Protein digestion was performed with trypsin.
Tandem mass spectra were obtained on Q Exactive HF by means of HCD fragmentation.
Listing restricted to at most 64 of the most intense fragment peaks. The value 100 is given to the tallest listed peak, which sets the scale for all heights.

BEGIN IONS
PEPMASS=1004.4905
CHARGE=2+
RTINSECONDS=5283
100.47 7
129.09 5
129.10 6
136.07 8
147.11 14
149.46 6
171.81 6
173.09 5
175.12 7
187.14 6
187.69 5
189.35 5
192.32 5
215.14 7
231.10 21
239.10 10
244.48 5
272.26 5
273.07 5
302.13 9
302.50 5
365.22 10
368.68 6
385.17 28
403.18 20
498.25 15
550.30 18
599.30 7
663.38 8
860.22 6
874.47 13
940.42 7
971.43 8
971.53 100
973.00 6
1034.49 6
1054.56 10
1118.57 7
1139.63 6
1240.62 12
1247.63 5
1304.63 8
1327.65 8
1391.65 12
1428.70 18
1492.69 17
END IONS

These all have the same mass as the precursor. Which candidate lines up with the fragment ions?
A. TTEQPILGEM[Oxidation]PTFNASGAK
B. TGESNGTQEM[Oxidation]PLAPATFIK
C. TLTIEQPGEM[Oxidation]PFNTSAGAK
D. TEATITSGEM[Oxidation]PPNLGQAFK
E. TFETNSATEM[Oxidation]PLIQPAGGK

Chosen: D (TEATITSGEM[Oxidation]PPNLGQAFK). A count of matched b and y ions gives 1 for A, 1 for B, 2 for C, 13 for D and 1 for E.

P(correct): 99%
Marked peaks: y1-H2O = 129.10, y1 = 147.11, internal-AT = 173.09, internal-TI-CO = 187.14, internal-TI = 215.14, b2 = 231.10, b3 = 302.13, y3 = 365.22, b4-H2O = 385.17, b4 = 403.18, b5-H2O = 498.25, y5 = 550.30, b6-H2O = 599.30, y6 = 663.38, y8 = 874.47, y9 = 971.53, y10-CH4SO = 1054.56, y10 = 1118.57, y12 = 1304.63, y13 = 1391.65, y14-CH4SO = 1428.70, y14 = 1492.69